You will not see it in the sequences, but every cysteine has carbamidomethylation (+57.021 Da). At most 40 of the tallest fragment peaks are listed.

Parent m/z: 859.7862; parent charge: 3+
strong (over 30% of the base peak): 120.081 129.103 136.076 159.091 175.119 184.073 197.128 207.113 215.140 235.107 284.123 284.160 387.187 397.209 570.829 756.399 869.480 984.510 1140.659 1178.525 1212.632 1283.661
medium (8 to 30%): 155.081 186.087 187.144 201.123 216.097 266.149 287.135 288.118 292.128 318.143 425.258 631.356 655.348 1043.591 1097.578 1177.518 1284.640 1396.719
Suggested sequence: LTSFLSQAYGLIADLDITTEHLR - 0.99
Cleavages seen: 11 of 22 | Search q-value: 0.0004 | Taxon: Neurospora crassa | Precursor neutral mass: 2576.337 Da | Stretches of unproven order: L1-T2, S3-L11, T19-E20, H21-L22
Interpreted peaks:
- 120.081: immonium F
- 136.076: immonium Y
- 175.119: y1
- 187.144: a2
- 197.128: b2-H2O
- 201.123: LS internal
- 207.113: SF-CO internal
- 215.140: b2
- 216.097: SQ internal
- 235.107: SF internal
- 284.160: b3-H2O
- 287.135: SQA internal
- 292.128: AYG internal
- 425.258: y3
- 631.356: b6-H2O
- 655.348: y5
- 756.399: y6
- 869.480: y7
- 984.510: y8
- 1097.578: y9
- 1212.632: y10
- 1283.661: y11
- 1396.719: y12

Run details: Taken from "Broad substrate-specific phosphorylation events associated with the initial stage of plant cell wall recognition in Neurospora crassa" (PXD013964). Species sampled: Neurospora crassa. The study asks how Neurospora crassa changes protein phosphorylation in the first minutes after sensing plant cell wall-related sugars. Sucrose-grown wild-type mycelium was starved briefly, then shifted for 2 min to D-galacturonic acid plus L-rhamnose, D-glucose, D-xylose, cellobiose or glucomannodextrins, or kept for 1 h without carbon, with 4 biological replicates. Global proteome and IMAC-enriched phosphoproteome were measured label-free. Proteins were digested with trypsin. Data acquired on Q Exactive.